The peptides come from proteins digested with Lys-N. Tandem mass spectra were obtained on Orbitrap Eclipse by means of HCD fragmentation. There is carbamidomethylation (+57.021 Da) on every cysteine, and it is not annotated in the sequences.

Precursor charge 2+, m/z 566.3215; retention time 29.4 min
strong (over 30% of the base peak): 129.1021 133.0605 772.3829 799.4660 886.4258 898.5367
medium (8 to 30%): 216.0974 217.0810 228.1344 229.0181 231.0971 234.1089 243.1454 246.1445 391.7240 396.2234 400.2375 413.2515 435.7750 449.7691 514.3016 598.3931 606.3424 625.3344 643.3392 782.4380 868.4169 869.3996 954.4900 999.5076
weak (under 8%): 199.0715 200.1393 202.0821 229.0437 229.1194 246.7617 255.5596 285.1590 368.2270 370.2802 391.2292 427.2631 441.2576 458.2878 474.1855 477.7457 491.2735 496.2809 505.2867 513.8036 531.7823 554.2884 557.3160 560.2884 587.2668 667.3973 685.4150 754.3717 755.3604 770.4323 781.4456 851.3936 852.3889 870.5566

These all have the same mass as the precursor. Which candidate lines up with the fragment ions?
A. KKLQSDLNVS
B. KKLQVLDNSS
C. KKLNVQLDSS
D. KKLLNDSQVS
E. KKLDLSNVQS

Choose E, KKLDLSNVQS. How many b and y ions does each candidate match? 2 for A, 2 for B, 2 for C, 4 for D and 9 for E.

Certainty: secure
Labelled peaks:
mz,ion
216.10,y2-H2O
217.08,y2-NH3
234.11,y2
370.28,b3
391.23,b7-H2O++
391.72,b7-NH3++
400.24,b7++
441.26,b8-NH3++
449.77,b8++
505.29,b9-NH3++
513.80,b9++
557.32,precursor-H2O++
598.39,b5
685.42,b6
781.45,b7-H2O
782.44,b7-NH3
799.47,b7
898.54,b8
Probable co-eluting peptide: KNGITEENLN, charge 2, m/z 566.28; its peaks: y1 133.06, b2 243.15, y2 246.14, b4 413.25, b5 514.30, b6 643.34, b7 772.38, b8 886.43, b9 999.51